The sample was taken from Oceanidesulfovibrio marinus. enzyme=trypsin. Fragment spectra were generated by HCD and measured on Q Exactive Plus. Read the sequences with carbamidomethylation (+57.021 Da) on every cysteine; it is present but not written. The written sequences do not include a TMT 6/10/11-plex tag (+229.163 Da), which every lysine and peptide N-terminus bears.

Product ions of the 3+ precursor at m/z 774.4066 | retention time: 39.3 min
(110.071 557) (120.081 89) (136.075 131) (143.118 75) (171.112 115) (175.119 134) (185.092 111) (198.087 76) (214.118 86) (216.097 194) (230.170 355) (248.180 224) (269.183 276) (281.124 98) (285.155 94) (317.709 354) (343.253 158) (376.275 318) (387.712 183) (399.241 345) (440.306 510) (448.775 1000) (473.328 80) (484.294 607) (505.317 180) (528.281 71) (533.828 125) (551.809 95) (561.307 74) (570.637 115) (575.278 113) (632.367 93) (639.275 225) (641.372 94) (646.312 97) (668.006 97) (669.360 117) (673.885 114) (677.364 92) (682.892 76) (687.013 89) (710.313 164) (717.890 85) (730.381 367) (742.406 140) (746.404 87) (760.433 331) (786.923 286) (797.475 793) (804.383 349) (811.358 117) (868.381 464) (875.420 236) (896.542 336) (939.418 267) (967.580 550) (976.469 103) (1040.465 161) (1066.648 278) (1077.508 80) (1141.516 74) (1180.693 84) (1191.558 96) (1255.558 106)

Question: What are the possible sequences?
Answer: PLPPYVAVNTTAGTASEM(+15.99)TR (very strong)

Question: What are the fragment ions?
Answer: y1 = 175.119, y5 = 639.275, y6 = 710.313, y7 = 811.358, y8 = 868.381, y9 = 939.418, y10 = 1040.465, y11 = 1141.516, y12 = 1255.558, b2 = 440.306, b5 = 797.475, b6 = 896.542, b7 = 967.580, b8 = 1066.648, b9 = 1180.693, y5-CH4SO = 575.278, y6-CH4SO = 646.312, y8-CH4SO = 804.383, y9-CH4SO = 875.420, y10-CH4SO = 976.469, y11-CH4SO = 1077.508, y12-CH4SO = 1191.558, internal-AVN = 285.155, internal-PPYVA = 528.281, imm. Y = 136.075, whole tag = 230.170

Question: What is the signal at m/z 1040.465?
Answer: m/z 1040.465 is due to y10, that is, the last 10 residues (TAGTASEMTR), charge 1+.

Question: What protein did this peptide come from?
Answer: Iron-containing alcohol dehydrogenase (DQK91_21595, A0A6P1Z9T4), residues 133 to 152.